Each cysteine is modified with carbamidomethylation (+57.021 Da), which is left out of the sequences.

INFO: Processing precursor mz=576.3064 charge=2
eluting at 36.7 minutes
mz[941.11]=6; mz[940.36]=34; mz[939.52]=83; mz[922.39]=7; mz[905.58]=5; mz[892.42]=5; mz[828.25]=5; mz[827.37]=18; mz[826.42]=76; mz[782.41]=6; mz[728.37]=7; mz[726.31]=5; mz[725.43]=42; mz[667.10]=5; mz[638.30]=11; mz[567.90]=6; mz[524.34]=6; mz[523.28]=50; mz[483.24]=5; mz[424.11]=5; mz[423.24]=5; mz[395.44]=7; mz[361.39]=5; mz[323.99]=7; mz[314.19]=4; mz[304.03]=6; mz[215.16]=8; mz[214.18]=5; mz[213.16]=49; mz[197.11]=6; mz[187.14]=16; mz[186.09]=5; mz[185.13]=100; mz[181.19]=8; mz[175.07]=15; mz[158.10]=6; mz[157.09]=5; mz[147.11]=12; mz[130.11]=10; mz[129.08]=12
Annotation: 157.09 (y1-H2O); 158.10 (y1-NH3); 175.07 (y1); 185.13 (a2); 213.16 (b2); 523.28 (y4); 524.34 (y4 M+1); 638.30 (y5); 725.43 (y6); 726.31 (y6 M+1); 826.42 (y7); 827.37 (y7 M+1); 922.39 (y8-NH3); 939.52 (y8); 940.36 (y8 M+1)
Candidate peptides:
  LVITSDGQYR (confidence 99%)
Modified residues: none | Formula: C50H82N14O17 | Calculated monoisotopic mass: 1150.5982 Da | Precursor error: +0.0 ppm | Matched intensity: 75% | Bonds covered: 6 of 9 | Species: Mycolicibacterium smegmatis | Residues the ladder does not order: L1-V2, G7-Y9

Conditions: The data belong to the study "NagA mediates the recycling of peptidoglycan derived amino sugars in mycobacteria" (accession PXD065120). The origin of the sample is Mycolicibacterium smegmatis. Experimental condition: material: whole cells; medium: Middlebrook 7H9; time: mid-exponential phase (OD600 0.8); genotype: wild type. Digestion enzyme: trypsin. The data come from Orbitrap Fusion. Fragment masses are of low resolution, good to about 0.5 m/z.